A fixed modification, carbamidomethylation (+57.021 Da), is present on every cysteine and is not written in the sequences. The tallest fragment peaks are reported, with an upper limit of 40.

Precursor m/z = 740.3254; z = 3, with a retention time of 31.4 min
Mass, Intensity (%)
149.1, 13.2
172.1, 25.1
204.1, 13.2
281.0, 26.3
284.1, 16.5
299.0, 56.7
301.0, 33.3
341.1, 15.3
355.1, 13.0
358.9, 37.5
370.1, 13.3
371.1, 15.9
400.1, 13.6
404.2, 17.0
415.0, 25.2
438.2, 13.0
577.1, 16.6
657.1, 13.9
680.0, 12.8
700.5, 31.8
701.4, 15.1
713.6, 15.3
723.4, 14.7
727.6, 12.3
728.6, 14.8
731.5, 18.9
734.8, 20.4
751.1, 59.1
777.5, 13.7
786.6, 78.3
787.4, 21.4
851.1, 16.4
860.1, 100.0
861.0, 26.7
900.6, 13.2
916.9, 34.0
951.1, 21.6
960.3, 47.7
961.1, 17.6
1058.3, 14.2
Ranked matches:
* NGESLFATSCSGCHGHLAEGK	confident, 99%
Modifications: only the fixed ones | Monoisotopic mass: 2217.9532 Da | Intensity explained: 56% | Cleavages seen: 11 of 20 | Residues the ladder does not order: N1-G2, S11-L17, A18-E19, G20-K21
Peak annotations: 204.1 y2+; 404.2 y4+; 577.1 y11++; 657.1 y12++; 438.2 y12+++; 700.5 y13++; 751.1 y14++; 786.6 y15++; 860.1 y16++; 916.9 y17++; 960.3 y18++; 172.1 b2+; 301.0 b3+; 777.5 y15-H2O++; 951.1 y18-H2O++; 284.1 b3-NH3+; 370.1 b4-H2O+; 371.1 b4-NH3+

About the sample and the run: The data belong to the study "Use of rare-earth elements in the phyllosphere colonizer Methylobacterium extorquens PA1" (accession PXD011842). Organism: Methylorubrum extorquens PA1. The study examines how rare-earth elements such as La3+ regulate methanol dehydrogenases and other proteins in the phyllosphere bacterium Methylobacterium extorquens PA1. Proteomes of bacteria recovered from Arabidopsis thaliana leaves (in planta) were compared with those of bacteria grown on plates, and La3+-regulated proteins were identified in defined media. Experimental condition: strain: PA1; material: bacterial cells. The digesting enzyme was trypsin. Instrument and fragmentation method: Orbitrap Fusion, HCD. Fragment tolerance: 0.5 m/z.